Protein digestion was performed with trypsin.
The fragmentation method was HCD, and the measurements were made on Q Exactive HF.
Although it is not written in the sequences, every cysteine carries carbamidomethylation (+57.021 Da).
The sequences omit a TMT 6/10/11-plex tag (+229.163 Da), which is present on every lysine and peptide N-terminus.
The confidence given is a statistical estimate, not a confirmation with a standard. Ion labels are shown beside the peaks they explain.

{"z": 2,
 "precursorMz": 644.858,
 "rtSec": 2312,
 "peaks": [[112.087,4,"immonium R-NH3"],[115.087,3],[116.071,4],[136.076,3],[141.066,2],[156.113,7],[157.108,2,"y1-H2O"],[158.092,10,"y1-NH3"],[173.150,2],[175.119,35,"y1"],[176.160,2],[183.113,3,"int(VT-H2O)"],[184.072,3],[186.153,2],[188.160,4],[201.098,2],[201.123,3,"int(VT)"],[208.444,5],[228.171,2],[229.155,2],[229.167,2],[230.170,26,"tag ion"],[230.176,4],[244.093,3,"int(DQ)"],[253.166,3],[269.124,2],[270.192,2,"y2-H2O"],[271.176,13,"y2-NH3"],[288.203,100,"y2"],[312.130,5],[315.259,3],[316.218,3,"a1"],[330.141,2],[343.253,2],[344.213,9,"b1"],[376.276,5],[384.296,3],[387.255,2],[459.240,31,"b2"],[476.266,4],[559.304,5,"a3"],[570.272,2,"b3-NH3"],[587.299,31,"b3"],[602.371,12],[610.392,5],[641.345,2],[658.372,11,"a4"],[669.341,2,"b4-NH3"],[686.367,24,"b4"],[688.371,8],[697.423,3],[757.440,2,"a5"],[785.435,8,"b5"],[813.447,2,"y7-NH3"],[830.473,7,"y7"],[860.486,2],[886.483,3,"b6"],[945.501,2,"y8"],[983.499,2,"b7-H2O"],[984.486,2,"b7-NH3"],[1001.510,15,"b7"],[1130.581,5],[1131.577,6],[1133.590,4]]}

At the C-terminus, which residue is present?
It is arginine (R).

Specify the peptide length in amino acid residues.
It has 9 residues.

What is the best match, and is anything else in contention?
NDQVVTDLR (very strong)

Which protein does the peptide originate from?
Argininosuccinate lyase (ASL, P04424), residues 114 to 122.

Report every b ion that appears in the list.
b1, b2, b3, b4, b5, b6 and b7.

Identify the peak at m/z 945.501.
Peak at m/z 945.501, assigned y8: the last 8 residues (DQVVTDLR), charge 1+.

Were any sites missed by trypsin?
No missed cleavages.